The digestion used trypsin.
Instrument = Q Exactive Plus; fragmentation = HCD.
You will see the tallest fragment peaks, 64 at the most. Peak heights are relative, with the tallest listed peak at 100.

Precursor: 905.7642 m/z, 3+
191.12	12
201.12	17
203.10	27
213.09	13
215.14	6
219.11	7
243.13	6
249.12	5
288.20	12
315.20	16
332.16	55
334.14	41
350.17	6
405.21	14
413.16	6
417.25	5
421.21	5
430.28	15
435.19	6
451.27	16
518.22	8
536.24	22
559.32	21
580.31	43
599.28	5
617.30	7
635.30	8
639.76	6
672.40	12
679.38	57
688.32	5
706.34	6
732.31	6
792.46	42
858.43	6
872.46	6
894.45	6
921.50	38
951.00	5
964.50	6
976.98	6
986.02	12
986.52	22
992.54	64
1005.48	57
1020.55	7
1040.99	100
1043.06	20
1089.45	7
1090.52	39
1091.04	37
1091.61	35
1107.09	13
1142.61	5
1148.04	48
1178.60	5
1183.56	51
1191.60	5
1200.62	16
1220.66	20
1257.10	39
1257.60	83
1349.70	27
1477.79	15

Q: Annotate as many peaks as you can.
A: 288.20 is y(2) +LR; 451.27 is y(3) +Y; 580.31 is y(4) +E; 679.38 is y(5) +V; 792.46 is y(6) +L; 921.50 is y(7) +E; 992.54 is y(8) +A; 1091.61 is y(9) +V; 1220.66 is y(10) +E; 1349.70 is y(11) +E; 1477.79 is y(12) +K; 976.98 is y(16)²⁺; 1005.48 is y(17)²⁺ +G; 1040.99 is y(18)²⁺ +A; 1090.52 is y(19)²⁺ +V; 1148.04 is y(20)²⁺ +D; 1183.56 is y(21)²⁺ +A; 1257.10 is y(22)²⁺ +F; 203.10 is b(2) +TT; 350.17 is b(3) +F; 421.21 is b(4) +A; 536.24 is b(5) +D; 635.30 is b(6) +V; 706.34 is b(7) +A; 332.16 is b(3)-H2O; 518.22 is b(5)-H2O; 617.30 is b(6)-H2O; 688.32 is b(7)-H2O; 191.12 is int(FA-CO); 215.14 is int(EL-CO); 219.11 is int(FA); 243.13 is int(EL); 249.12 is int(TF); 334.14 is int(FAD); 435.19 is int(TFAD); 1257.60 is y(22)²⁺ isotope

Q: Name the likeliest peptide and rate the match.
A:
* TTFADVAGC(+57.02)DEAKEEVAELVEYLR (confidence 99%)

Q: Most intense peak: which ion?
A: The peak at m/z 1040.99 is assigned to y(18)²⁺, which represents the last 18 residues (AGCDEAKEEVAELVEYLR), charge 2+.

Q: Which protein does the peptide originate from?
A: ATP-dependent zinc metalloprotease FtsH (ftsH, Q8X9L0, Escherichia coli), residues 149 to 172.

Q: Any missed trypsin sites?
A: Number missed: 1, directly after K13.

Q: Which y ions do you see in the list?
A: y2, y3, y4, y5, y6, y7, y8, y9, y10, y11, y12, y16, y17, y18, y19, y20, y21 and y22.